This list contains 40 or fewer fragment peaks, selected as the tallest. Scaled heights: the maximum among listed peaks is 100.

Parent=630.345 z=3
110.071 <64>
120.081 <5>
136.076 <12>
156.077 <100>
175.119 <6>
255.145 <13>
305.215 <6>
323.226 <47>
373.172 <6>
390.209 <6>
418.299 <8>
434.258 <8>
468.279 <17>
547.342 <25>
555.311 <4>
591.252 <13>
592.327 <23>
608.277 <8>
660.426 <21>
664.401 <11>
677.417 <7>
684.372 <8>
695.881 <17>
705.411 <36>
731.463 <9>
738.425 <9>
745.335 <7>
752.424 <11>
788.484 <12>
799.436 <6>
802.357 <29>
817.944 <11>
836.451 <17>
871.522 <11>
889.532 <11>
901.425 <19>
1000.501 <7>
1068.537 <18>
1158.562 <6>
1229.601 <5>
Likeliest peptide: [TMTpro]-LEIAGTVVGHW[Dioxidation]AGSR (good, 90%)
Calculated monoisotopic mass: 1888.0127 Da
Share of listed intensity explained: 42%
Bond coverage: 12 of 14
Protein match: Constitutive coactivator of PPAR-gamma-like protein 1 (FAM120A, Q9NZB2)
Organism: Homo sapiens
Order not fixed by the main ion series: A12-S14
Fragment assignments: 110.071 -> imm(H), 175.119 -> y_1, 305.215 -> whole tag, 373.172 -> y_6(2+), 390.209 -> y_4, 418.299 -> b_1, 547.342 -> b_2, 591.252 -> y_5-17, 608.277 -> y_5, 660.426 -> b_3, 731.463 -> b_4, 745.335 -> y_6, 788.484 -> b_5, 802.357 -> y_7, 871.522 -> b_6-18, 889.532 -> b_6, 901.425 -> y_8, 1000.501 -> y_9, 1158.562 -> y_11, 1229.601 -> y_12

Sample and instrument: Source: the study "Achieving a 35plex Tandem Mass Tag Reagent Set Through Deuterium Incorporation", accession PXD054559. organism=Homo sapiens. For digestion, trypsin was used. Which fragmentation method? HCD.